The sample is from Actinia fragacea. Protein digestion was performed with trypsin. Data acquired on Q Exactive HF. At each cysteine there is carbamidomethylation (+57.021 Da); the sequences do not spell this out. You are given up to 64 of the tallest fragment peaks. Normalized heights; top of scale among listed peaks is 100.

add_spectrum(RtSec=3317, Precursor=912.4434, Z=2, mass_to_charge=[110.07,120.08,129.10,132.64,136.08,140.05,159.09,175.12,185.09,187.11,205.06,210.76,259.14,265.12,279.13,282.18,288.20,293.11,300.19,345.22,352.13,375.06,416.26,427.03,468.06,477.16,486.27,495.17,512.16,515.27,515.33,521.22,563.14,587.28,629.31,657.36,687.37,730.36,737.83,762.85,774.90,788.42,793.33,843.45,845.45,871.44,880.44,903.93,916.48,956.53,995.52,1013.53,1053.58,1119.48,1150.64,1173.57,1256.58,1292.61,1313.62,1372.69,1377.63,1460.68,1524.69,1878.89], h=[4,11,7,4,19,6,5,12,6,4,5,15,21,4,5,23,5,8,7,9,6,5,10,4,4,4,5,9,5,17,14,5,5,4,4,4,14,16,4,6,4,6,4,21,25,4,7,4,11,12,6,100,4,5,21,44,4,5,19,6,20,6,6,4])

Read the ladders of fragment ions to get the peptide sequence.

Precursor m/z = 912.4434, charge = 2+, neutral mass = 1822.872 Da.

y ions, from the C-terminus, starting at water plus a proton (19.018):
y1 175.12: +156.10 = R
y2 288.20: +113.08 = L/I
y3 345.22: +57.02 = G
y4 416.26: +71.04 = A
y5 515.33: +99.07 = V
y7 687.37: +172.04 = a gap that fits D + G (order open)
y8 788.42: +101.05 = T
y9 845.45: +57.03 = G
y10 916.48: +71.03 = A
y11 1013.53: +97.05 = P
y12 1173.57: +160.04 = C(+57.02)
y14 1377.63: +204.06 = a gap that fits G + M(+15.99) (order open)
y15 1524.69: +147.06 = F
Delta mass, final y ion to intact peptide (MH+): 299.19 = an unresolved gap

The b series is read from the N-terminus and starts from a proton (1.007):
b2 187.11: +186.10 = a gap that fits S + V (order open)
b3 300.19: +113.08 = L/I

Putting the steps together: <186.10>LF<204.06>CPAGT<172.04>VAGLR. This is not a full sequence. Any L could be I.

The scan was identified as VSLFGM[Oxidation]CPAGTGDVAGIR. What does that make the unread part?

186.10 Da is VS, whose residues add up to 186.100.
204.06 Da is GM[Oxidation], whose residues add up to 204.057.
172.04 Da is GD, whose residues add up to 172.048.
The peptide's calculated mass is 1822.871 Da.

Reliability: 99%
Fragment annotation:
Imm-F	120.08
y1	175.12
b2	187.11
internal-GM[Oxidation]	205.06
b3-H2O	282.18
y2	288.20
b3	300.19
y3	345.22
internal-FGM[Oxidation]	352.13
y4	416.26
b5-H2O	486.27
y5	515.33
y12++	587.28
y7	687.37
y15++	762.85
y8	788.42
b7-H2O	793.33
y9	845.45
prec-CH4SO++	880.44
prec-NH3++	903.93
y10	916.48
y11-H2O	995.52
y11	1013.53
b11-H2O	1119.48
y12	1173.57
y14-CH4SO	1313.62
y14	1377.63
y15-CH4SO	1460.68
y15	1524.69